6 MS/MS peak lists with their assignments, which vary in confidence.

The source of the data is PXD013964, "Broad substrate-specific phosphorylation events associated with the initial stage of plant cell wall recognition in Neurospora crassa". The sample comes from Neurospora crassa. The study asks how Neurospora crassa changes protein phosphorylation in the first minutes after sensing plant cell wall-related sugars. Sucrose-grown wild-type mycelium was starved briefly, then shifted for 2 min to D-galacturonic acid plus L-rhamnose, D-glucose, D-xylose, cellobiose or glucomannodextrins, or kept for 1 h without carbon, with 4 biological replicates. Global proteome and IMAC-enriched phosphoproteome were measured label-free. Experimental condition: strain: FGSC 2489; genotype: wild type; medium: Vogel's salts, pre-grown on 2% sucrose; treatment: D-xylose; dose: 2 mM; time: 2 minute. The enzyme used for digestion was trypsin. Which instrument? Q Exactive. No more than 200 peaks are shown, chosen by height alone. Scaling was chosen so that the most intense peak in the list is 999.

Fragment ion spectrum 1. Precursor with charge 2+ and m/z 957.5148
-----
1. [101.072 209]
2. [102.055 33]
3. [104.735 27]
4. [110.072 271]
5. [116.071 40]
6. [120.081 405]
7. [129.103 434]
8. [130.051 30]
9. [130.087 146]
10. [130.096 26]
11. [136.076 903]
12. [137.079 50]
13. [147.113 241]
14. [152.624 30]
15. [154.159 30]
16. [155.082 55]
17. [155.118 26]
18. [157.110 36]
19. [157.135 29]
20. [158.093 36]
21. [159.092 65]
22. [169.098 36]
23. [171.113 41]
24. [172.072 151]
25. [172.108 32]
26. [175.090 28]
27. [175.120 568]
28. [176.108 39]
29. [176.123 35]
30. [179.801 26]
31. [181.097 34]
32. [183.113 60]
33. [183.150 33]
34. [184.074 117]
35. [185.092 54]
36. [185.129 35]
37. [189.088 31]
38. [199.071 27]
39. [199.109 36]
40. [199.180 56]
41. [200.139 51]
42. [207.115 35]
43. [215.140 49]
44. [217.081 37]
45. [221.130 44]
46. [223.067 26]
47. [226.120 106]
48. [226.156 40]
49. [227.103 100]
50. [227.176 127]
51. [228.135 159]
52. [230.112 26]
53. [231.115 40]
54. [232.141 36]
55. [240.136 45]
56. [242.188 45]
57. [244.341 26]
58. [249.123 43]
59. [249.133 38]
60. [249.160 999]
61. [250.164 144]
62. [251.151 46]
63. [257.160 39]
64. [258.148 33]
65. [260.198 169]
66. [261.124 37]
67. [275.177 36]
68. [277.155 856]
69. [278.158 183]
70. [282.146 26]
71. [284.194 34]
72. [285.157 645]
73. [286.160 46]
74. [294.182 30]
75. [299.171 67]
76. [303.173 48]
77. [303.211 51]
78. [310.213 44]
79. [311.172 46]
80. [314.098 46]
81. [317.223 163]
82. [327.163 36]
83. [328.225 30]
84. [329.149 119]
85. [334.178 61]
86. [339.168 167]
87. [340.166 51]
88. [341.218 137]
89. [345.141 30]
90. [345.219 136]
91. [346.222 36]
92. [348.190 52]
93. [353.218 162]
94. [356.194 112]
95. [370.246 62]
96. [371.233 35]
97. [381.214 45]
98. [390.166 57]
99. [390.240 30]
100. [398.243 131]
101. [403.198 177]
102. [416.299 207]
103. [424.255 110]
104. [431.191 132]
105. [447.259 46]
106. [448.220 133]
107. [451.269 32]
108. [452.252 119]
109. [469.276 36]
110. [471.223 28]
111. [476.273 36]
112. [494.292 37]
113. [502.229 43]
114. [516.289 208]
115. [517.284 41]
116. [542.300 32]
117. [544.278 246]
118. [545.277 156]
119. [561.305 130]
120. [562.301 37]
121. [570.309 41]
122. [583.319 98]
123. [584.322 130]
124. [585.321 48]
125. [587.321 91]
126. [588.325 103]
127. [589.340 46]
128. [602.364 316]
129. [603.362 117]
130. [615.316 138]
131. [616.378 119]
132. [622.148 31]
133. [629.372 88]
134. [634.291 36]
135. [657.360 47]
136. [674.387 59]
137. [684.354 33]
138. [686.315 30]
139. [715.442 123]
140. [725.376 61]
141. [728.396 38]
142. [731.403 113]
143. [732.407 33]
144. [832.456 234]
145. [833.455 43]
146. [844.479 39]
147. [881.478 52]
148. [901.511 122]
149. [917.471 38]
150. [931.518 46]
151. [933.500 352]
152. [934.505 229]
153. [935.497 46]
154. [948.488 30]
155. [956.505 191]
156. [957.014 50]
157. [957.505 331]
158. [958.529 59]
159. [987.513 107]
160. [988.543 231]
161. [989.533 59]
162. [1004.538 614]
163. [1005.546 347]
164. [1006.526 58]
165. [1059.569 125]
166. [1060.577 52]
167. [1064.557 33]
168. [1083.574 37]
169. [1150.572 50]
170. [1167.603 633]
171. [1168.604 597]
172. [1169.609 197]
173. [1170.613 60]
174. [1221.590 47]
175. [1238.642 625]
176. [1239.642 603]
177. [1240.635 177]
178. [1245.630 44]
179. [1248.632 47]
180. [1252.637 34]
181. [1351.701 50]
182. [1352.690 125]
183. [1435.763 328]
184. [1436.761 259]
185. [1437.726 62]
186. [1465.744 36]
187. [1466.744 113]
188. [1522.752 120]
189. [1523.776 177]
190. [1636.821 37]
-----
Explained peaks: none made
First choice: no peptide assigned

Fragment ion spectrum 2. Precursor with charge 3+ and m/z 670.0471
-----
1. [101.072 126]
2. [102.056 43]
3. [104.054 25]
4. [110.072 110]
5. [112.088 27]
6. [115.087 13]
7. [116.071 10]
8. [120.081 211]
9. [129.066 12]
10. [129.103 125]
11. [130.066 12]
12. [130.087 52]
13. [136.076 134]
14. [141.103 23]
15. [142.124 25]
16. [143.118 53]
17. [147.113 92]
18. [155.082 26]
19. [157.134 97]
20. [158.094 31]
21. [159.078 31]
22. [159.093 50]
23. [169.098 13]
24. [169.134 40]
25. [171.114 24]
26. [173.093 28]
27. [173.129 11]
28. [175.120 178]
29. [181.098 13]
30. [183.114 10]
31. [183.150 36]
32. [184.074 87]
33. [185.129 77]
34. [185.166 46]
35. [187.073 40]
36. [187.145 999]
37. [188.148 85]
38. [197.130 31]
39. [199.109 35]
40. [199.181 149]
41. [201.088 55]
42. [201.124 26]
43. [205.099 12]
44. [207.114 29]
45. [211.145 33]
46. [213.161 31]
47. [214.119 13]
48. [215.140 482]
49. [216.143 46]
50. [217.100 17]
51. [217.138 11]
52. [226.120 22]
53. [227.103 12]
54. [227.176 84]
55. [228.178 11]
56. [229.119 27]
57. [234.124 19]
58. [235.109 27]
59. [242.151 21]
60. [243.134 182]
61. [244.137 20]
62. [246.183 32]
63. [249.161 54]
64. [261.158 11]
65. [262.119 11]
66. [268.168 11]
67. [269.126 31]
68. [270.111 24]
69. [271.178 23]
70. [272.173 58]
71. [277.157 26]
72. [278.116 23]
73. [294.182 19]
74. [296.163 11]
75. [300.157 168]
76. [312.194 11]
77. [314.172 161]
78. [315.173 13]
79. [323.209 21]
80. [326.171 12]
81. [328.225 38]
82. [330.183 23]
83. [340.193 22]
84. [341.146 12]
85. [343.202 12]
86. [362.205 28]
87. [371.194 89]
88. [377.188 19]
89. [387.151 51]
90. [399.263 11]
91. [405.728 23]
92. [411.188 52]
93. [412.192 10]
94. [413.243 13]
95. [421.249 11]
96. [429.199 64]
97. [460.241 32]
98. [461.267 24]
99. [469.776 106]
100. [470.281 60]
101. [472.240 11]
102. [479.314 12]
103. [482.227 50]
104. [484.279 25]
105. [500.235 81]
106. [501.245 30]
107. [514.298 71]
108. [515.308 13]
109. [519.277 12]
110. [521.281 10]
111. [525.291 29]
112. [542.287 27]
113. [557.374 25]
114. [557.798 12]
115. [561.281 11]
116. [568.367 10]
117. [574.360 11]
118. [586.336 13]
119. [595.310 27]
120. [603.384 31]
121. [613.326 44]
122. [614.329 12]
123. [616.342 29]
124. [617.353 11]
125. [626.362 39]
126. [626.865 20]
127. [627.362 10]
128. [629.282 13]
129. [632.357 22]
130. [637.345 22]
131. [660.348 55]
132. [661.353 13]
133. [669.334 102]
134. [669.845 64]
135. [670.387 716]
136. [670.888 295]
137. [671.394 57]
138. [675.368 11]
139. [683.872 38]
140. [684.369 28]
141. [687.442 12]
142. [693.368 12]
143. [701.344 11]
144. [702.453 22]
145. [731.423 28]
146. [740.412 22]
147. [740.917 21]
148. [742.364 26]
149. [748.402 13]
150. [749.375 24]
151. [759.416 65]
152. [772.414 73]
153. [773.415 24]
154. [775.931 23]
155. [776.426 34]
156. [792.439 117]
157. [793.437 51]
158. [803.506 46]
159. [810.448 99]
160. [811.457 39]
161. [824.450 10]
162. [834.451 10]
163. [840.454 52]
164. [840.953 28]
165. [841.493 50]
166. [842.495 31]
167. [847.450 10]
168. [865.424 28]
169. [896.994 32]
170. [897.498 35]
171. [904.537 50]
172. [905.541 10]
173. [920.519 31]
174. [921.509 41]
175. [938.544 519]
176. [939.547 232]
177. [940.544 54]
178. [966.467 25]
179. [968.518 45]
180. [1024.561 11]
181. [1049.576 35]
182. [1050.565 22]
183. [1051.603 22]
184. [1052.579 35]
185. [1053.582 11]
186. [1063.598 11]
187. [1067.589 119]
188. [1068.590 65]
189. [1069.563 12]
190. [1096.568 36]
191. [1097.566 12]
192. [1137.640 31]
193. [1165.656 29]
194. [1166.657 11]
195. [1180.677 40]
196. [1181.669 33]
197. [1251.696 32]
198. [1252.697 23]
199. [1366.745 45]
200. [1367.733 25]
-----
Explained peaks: none made
First choice: no reliable match

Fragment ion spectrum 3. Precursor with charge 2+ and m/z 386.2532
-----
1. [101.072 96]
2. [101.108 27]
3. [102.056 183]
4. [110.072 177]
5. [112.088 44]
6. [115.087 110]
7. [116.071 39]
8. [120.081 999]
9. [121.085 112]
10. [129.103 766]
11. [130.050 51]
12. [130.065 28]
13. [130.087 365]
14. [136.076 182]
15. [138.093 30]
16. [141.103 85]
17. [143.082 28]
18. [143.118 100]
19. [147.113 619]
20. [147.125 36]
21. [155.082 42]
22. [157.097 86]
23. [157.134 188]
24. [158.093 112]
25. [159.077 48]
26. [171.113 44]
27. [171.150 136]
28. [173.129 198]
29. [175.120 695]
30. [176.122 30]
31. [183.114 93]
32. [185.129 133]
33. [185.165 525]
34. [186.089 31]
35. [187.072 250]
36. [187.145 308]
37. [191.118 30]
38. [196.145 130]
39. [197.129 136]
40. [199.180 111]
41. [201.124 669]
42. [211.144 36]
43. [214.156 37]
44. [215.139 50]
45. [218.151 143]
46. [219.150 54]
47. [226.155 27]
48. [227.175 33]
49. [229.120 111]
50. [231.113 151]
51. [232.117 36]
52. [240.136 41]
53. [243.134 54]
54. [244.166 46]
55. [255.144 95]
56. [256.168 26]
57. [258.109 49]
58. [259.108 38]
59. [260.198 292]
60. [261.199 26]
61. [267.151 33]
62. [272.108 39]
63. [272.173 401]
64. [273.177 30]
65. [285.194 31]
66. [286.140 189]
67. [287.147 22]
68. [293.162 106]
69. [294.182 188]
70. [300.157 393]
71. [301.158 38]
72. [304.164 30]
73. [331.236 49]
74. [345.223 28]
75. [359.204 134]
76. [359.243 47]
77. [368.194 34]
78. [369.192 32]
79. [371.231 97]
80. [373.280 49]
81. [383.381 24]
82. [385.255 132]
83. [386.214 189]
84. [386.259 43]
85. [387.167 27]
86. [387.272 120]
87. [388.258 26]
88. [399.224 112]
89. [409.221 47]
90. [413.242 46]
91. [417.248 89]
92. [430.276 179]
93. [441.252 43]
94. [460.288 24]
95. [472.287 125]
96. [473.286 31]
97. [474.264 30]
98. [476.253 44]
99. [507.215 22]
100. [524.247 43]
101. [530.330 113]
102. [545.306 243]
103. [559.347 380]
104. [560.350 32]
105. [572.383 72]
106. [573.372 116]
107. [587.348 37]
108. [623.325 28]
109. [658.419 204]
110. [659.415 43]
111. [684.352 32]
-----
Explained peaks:
147.113 → y1
260.198 → y2
373.280 → y3
559.347 → y5
658.419 → y6
399.224 → b4
129.103 → y1-H2O
130.087 → y1-NH3
185.165 → a2
371.231 → a4
101.108 → K immonium
102.056 → E immonium
261.199 → y2 iso1
560.350 → y5 iso1
First choice: IVGEIIK 30%; alternatively LVDLALK 25%; alternatively IADVLIK 20%
The evidence is split between these peptides.

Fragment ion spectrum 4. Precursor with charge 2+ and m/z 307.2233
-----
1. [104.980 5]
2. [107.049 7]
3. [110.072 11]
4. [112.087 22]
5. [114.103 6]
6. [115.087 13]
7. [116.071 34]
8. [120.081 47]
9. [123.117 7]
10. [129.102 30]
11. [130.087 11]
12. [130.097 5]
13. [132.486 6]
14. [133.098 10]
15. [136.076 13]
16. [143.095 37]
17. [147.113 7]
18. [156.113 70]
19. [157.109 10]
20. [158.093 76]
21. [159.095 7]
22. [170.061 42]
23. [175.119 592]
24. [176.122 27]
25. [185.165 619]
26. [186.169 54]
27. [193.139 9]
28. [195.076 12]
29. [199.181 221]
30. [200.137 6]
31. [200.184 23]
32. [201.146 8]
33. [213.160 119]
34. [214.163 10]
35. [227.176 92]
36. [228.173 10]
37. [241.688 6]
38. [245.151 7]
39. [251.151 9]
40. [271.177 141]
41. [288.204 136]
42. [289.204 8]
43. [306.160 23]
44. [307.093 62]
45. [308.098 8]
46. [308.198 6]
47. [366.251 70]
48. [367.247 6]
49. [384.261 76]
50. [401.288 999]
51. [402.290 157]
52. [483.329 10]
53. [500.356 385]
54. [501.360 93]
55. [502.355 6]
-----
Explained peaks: none made
First choice: unidentified

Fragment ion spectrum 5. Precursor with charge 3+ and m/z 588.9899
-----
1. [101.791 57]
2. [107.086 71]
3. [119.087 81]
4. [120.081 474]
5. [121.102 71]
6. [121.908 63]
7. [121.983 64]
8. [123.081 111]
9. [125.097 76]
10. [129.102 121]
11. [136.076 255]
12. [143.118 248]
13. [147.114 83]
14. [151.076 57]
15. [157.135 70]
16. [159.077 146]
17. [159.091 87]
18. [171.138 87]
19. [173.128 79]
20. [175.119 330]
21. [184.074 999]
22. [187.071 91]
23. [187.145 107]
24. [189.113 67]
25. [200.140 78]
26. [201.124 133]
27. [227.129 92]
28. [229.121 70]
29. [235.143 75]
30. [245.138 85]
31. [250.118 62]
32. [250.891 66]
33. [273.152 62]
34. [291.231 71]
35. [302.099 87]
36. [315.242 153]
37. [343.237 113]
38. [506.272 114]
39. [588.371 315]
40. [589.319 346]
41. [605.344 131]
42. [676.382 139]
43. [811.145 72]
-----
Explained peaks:
175.119 → y1
506.272 → y4
605.344 → y5
676.382 → y6
187.071 → b2
302.099 → b3
159.077 → a2
136.076 → Y immonium
First choice: DADLVYIVSLAVSMLR 90%
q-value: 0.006
Protein match: Arid/bright domain-containing protein (NCU05891, Q7S517)
Residues whose order the peaks leave open: D1-A2, L4-L10, S13-L15

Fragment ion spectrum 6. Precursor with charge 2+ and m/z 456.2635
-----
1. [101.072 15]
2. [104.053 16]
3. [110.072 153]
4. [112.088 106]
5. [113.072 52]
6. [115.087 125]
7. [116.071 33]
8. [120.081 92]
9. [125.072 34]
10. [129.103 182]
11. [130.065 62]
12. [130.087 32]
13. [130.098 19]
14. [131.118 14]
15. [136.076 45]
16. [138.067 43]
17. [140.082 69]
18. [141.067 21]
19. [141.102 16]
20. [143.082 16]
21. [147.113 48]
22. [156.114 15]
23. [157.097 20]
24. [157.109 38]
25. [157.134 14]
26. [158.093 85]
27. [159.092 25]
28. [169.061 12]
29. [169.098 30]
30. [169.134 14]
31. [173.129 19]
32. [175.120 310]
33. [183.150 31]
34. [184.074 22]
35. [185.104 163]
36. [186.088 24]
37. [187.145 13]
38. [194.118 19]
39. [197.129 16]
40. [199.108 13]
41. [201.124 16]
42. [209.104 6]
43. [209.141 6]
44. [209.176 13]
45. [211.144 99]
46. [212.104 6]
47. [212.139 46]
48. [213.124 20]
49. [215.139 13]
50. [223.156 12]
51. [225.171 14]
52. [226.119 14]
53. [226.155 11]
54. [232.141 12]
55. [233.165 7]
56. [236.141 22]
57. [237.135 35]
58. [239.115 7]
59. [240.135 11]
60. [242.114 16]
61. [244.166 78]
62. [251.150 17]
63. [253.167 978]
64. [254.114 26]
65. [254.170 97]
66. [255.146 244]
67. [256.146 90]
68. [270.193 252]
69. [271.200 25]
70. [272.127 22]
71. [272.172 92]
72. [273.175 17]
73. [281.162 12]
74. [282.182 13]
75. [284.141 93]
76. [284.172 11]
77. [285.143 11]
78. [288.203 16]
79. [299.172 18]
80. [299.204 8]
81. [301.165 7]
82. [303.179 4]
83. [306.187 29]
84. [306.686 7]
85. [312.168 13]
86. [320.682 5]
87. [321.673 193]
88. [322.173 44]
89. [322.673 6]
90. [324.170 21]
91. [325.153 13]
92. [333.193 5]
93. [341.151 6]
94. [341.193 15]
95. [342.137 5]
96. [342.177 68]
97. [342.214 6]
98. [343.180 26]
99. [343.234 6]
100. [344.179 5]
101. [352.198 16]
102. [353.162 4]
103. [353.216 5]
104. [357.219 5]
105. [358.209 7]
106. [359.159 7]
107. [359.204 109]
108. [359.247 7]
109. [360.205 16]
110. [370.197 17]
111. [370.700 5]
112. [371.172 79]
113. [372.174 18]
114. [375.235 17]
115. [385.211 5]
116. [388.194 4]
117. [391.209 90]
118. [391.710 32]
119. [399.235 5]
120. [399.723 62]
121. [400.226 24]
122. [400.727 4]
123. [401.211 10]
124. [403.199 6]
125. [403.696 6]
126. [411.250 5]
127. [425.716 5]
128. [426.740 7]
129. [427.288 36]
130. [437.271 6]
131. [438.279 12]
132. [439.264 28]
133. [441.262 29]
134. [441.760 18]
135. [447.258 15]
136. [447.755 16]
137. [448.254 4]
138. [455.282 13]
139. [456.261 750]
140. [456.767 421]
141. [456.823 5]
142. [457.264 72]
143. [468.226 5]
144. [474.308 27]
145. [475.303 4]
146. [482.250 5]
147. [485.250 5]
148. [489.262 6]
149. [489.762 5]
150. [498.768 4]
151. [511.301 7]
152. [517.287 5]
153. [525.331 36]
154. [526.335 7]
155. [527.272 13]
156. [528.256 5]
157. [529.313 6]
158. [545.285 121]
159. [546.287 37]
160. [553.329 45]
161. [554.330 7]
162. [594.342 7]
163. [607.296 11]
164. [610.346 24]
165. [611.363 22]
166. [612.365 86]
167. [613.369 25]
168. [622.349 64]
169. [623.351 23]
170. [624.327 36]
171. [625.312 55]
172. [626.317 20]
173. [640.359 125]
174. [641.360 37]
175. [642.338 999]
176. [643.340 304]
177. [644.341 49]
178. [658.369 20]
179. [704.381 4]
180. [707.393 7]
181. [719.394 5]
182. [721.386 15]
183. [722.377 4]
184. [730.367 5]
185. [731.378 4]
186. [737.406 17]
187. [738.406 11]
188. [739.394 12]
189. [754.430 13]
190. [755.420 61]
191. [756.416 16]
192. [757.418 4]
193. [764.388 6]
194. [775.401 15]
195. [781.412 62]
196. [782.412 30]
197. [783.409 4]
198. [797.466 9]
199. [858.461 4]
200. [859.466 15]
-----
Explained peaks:
175.120 → y1
288.203 → y2
375.235 → y3
474.308 → y4
611.363 → y5
306.187 → y5++
301.165 → b3
624.327 → b6
737.406 → b7
157.109 → y1-H2O
158.093 → y1-NH3
270.193 → y2-H2O
357.219 → y3-H2O
358.209 → y3-NH3
594.342 → y5-NH3
341.193 → y6-NH3++
284.141 → b3-NH3
607.296 → b6-NH3
719.394 → b7-H2O
447.258 → p-H2O++
447.755 → p-NH3++
456.261 → p++
110.072 → H immonium
112.088 → R-NH3 immonium
285.143 → b3-NH3 iso1
306.686 → y5++ iso1
448.254 → p-NH3++ iso1
456.767 → p++ iso1
738.406 → b7 iso1
First choice: GRSHVSLR 60%; alternatively RGSHVSLR 5%
These differ by one swap of neighbours.